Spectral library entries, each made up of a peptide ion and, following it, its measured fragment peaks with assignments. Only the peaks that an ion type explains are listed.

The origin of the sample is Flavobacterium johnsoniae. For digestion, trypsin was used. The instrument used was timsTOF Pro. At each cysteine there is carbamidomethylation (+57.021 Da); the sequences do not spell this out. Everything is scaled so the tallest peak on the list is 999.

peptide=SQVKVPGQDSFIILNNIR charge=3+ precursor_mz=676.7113
629.376 | 999 y5
742.454 | 564 y6
516.290 | 205 y4
1009.504 | 186 b10-17
542.331 | 174 b5
856.543 | 125 y7 13C
855.538 | 122 y7
824.448 | 108 b8
398.168 | 95 int PGQD
470.247 | 83 b9^2+
1008.514 | 68 b10-18
1173.600 | 59 b11
700.392 | 58 b13^2+
443.258 | 52 b4
639.378 | 50 b6
216.096 | 48 b2
Estimated confidence: 99%

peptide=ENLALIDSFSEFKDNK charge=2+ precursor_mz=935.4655
1869.922 | 999 precursor
410.197 | 64 b4-18
1101.516 | 58 y9
357.178 | 56 b3
839.424 | 45 b8-17
541.297 | 40 b5
244.091 | 33 b2
757.381 | 27 y13^2+
813.918 | 27 y14^2+
339.163 | 23 b3-18
1084.492 | 19 y9-17
428.212 | 18 b4
504.281 | 17 y4
651.337 | 17 y5
769.408 | 17 b7
770.410 | 17 b7 13C
637.349 | 14 b6-17
633.334 | 13 y5-18
780.389 | 13 y6
1329.625 | 12 y11
926.959 | 11 precursor-17^2+
Estimated confidence: 99%

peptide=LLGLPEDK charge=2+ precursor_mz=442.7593
488.238 | 999 y4
658.337 | 843 y6
262.138 | 117 y2
374.153 | 117 y3-17
227.180 | 78 b2
771.421 | 76 y7
640.335 | 73 y6-18
Estimated confidence: 98%